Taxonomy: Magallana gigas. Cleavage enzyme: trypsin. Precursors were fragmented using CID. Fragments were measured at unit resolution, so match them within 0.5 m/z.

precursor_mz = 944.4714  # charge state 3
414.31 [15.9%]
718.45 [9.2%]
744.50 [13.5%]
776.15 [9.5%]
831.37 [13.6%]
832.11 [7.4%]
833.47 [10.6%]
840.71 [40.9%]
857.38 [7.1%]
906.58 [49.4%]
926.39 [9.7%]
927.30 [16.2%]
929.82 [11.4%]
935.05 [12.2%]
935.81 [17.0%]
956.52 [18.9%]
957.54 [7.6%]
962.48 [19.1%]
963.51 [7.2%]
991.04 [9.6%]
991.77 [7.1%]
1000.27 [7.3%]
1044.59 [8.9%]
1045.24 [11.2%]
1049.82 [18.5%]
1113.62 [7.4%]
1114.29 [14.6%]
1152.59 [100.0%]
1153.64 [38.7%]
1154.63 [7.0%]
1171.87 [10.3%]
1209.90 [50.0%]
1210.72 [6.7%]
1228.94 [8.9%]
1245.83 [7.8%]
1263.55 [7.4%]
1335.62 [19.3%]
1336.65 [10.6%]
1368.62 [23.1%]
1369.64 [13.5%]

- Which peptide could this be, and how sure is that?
    DFLDDKVEPYLKSEPVPDNTDAPVK (0.99)

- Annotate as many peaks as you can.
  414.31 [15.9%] [y4]
718.45 [9.2%] [n/a]
744.50 [13.5%] [y7]
776.15 [9.5%] [b13^2+]
831.37 [13.6%] [b14-H2O^2+]
832.11 [7.4%] [n/a]
833.47 [10.6%] [b7]
840.71 [40.9%] [b14^2+]
857.38 [7.1%] [n/a]
906.58 [49.4%] [y24^3+]
926.39 [9.7%] [n/a]
927.30 [16.2%] [n/a]
929.82 [11.4%] [n/a]
935.05 [12.2%] [n/a]
935.81 [17.0%] [y17^2+]
956.52 [18.9%] [y9]
957.54 [7.6%] [y9 13C]
962.48 [19.1%] [b8]
963.51 [7.2%] [b8 13C]
991.04 [9.6%] [y18-H2O^2+]
991.77 [7.1%] [n/a]
1000.27 [7.3%] [y18^2+]
1044.59 [8.9%] [b18^2+]
1045.24 [11.2%] [n/a]
1049.82 [18.5%] [y19^2+]
1113.62 [7.4%] [y20^2+]
1114.29 [14.6%] [n/a]
1152.59 [100.0%] [y11]
1153.64 [38.7%] [y11 13C]
1154.63 [7.0%] [n/a]
1171.87 [10.3%] [n/a]
1209.90 [50.0%] [b21^2+]
1210.72 [6.7%] [n/a]
1228.94 [8.9%] [y22^2+]
1245.83 [7.8%] [n/a]
1263.55 [7.4%] [n/a]
1335.62 [19.3%] [b11]
1336.65 [10.6%] [b11 13C]
1368.62 [23.1%] [y13]
1369.64 [13.5%] [y13 13C]

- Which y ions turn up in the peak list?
  y4, y7, y9, y11, y13, y17, y18, y19, y20, y22 and y24.